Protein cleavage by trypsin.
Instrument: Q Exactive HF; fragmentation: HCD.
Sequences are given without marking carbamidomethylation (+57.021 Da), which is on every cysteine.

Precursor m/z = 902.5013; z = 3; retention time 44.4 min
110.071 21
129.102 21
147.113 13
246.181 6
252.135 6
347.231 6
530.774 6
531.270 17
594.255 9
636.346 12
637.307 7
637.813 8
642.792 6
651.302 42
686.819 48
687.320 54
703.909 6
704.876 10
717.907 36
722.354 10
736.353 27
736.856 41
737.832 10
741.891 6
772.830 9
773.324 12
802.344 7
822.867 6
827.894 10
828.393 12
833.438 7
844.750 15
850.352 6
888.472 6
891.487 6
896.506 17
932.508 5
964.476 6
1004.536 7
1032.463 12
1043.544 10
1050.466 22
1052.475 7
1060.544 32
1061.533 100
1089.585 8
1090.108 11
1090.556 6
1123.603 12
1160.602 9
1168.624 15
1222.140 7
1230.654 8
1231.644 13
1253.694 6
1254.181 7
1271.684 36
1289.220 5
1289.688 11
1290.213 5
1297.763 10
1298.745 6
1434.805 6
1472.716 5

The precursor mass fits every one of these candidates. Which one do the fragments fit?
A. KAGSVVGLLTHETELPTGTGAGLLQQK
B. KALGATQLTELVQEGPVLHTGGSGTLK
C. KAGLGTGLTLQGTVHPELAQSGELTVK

KAGLGTGLTLQGTVHPELAQSGELTVK, candidate C.

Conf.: 98%
Annotation:
110.07 → imm. H
129.10 → y1-H2O
147.11 → y1
246.18 → y2
347.23 → y3
636.35 → y12++
704.88 → y13++
717.91 → b15++
833.44 → y16++
888.47 → y17-H2O++
896.51 → precursor-H2O+++
932.51 → y9
1004.54 → y19++
1089.59 → y21++
1123.60 → b23++
1168.62 → y23++
1222.14 → b25-NH3++
1230.65 → b25++
1253.69 → y25++
1271.68 → y12
1289.22 → y26++
1297.76 → b14
1434.81 → b15